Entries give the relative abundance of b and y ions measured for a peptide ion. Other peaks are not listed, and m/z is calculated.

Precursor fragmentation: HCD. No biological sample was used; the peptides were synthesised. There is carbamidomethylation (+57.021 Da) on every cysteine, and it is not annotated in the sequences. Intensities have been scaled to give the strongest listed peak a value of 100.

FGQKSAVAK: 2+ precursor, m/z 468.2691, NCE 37
788.462 18 (y8)
731.441 5 (y7)
718.388 12 (b7)
619.320 16 (b6)
603.382 39 (y6)
548.283 9 (b5)
475.287 41 (y5)
394.735 29 (y8(2+))
388.255 13 (y4)
333.156 11 (b3)
317.218 13 (y3)
218.150 51 (y2)
205.097 18 (b2)
147.113 100 (y1)

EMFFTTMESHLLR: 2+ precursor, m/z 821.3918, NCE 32
1381.693 26 (y11)
1234.625 59 (y10)
1087.556 100 (y9)
986.509 75 (y8)
885.461 45 (y7)
756.871 2 (y12(2+))
754.421 37 (y6)
691.350 9 (y11(2+))
656.275 1 (b5)
625.378 35 (y5)
617.816 9 (y10(2+))
555.227 3 (b4)
544.282 11 (y9(2+))
538.346 14 (y4)
493.758 7 (y8(2+))
443.234 2 (y7(2+))
408.159 24 (b3)
401.287 12 (y3)
288.203 11 (y2)
261.090 65 (b2)
175.119 16 (y1)

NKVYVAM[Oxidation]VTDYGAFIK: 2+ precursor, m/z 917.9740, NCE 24
1493.734 59 (y13)
1330.671 35 (y12)
1231.603 60 (y11)
1137.561 16 (b10)
921.486 41 (b8)
914.462 45 (y8)
860.953 17 (y15(2+))
844.921 15 (b15(2+))
698.387 39 (y6)
675.382 11 (b6)
604.345 70 (b5)
505.277 36 (b4)
342.214 100 (b3)
260.197 15 (y2)
243.145 63 (b2)
147.113 12 (y1)

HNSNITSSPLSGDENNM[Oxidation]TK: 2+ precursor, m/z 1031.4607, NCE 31
1810.812 8 (y17)
1723.780 4 (y16)
1609.737 5 (y15)
1496.653 24 (y14)
1439.640 7 (b14)
1395.606 21 (y13)
1310.597 10 (b13)
1308.574 16 (y12)
1221.542 52 (y11)
1195.570 4 (b12)
1138.549 9 (b11)
1051.517 17 (b10)
1011.405 21 (y9)
924.373 16 (y8)
867.351 8 (y7)
841.380 33 (b8)
805.372 14 (y15(2+))
754.348 17 (b7)
752.324 20 (y6)
667.316 17 (b6)
623.282 16 (y5)
566.268 58 (b5)
509.239 11 (y4)
453.184 35 (b4)
395.196 11 (y3)
339.141 16 (b3)
252.109 100 (b2)
248.160 14 (y2)
147.113 9 (y1)

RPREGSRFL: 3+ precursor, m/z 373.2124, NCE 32
708.367 24 (y6)
579.325 39 (y5)
522.303 19 (y4)
481.264 100 (y8(2+))
342.183 29 (b6(2+))
279.170 15 (y2)
270.156 8 (b4(2+))
254.161 30 (b2)
205.635 14 (b3(2+))
132.102 25 (y1)

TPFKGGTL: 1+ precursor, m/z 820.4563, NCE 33
719.409 50 (y7)
689.362 19 (b7)
622.356 25 (y6)
588.314 31 (b6)
531.293 34 (b5)
475.287 100 (y5)
474.271 39 (b4)
346.176 53 (b3)
199.108 49 (b2)